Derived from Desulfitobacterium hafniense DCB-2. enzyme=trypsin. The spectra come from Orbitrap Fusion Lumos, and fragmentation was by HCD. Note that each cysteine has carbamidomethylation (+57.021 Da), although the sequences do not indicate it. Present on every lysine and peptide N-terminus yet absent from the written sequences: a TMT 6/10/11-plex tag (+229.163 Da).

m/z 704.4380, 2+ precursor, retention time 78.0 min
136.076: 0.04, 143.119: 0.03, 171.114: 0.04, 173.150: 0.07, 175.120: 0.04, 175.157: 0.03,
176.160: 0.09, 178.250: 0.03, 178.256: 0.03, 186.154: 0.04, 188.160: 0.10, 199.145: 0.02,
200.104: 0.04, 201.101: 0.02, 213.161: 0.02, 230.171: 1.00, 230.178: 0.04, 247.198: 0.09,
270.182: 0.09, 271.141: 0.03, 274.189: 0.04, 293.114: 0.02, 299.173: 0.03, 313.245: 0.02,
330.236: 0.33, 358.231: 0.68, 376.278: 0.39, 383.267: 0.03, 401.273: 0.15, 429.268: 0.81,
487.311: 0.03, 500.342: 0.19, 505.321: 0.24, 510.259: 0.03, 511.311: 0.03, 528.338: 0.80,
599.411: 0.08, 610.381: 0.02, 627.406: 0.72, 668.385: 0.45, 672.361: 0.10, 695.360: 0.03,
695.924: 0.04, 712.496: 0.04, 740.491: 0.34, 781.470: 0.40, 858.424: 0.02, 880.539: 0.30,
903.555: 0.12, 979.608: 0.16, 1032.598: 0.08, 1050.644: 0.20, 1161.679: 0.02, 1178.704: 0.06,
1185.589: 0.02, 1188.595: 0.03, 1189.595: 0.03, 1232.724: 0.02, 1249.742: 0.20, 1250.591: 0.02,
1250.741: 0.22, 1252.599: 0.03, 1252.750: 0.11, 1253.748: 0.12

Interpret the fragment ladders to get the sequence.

Given a precursor m/z of 704.4380 and a charge of 2+, the neutral mass equals 1406.861 Da.

y ions: C-terminus first, starting mass water plus a proton (19.018):
y1 376.278: +357.260 = K(+229.16)
y2 505.321: +129.043 = E
y3 668.385: +163.064 = Y
y4 781.470: +113.085 = L/I
y5 880.539: +99.069 = V
y6 979.608: +99.069 = V
y7 1050.644: +71.036 = A
Last y ion to whole peptide (MH+): 357.22 = Q with the terminal +229.16

b ladder, starting at 1.007 for a proton, read from the N-terminus:
b1 358.231: +357.224 = Q with the terminal +229.16
b2 429.268: +71.037 = A
b3 528.338: +99.070 = V
b4 627.406: +99.068 = V
b5 740.491: +113.085 = L/I
b6 903.555: +163.064 = Y
b7 1032.598: +129.043 = E
Going from the last b ion to the whole peptide (MH+ minus water): 357.26 = K(+229.16)

The peptide that matches is QAVVIYEK, with a calculated mass of 1406.854 Da. The steps do not tell L from I, so the letters chosen there are not shown by the ladders.

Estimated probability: 99%
Annotated peaks:
cleaved tag	230.171
b2	429.268
b3	528.338
b4	627.406
b1	358.231
y3	668.385
y4	781.470
y1	376.278
b5	740.491
a1	330.236
y5	880.539
y2	505.321
y7	1050.644
a3	500.342
y6	979.608
a2	401.273
b6	903.555
internal AVV	270.182
a4	599.411
b7	1032.598
Y immonium	136.076
a5	712.496
internal AV	171.114
parent-NH3^2	695.924
y2-H2O	487.311
b3-NH3	511.311
internal AVVI	383.267
internal AV-CO	143.119
b4-NH3	610.381
internal VI	213.161
internal VV	199.145
internal YE	293.114